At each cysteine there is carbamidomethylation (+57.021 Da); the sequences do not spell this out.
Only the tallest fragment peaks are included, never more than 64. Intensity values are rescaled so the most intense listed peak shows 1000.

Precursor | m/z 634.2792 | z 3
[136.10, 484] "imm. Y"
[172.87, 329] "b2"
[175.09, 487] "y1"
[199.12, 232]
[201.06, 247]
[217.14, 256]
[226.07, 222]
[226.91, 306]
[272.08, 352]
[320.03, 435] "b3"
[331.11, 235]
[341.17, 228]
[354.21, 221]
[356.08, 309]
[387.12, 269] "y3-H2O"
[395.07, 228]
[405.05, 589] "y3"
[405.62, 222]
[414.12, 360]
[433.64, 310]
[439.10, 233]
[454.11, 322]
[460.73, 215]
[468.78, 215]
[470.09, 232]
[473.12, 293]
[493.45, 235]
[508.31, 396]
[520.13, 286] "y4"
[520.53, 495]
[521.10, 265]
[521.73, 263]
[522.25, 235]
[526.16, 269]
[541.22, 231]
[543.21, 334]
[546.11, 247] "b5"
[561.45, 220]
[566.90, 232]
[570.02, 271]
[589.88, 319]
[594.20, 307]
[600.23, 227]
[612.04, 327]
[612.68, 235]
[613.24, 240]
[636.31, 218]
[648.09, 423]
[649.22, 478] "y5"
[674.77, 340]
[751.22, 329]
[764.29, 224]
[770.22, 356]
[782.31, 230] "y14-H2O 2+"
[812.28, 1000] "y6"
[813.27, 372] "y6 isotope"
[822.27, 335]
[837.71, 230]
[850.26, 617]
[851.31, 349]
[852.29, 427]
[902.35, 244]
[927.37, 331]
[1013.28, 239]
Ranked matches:
1) GDM[+15.9949]IIDGGNSLYEDTER (firm)
Modifications: oxidation on M3; Monoisotopic mass: 1899.8156 Da; Precursor error: +0.1 ppm; Bond coverage: 8 of 16; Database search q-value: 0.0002; From protein: 6-phosphogluconate dehydrogenase, decarboxylating (Tery_1834, Q114I4); Residues: 95-111; Taxon: Trichodesmium erythraeum; Residues the ladder does not order: G1-D2, D6-L11, T15-E16

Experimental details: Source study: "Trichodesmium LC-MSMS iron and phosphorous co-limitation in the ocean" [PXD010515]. The specimen is from Trichodesmium erythraeum IMS101. Experimental condition: strain: IMS101. Enzyme used for proteolysis: trypsin. Instrument | Orbitrap Fusion. Fragments were measured at unit resolution, so match them within 0.5 m/z.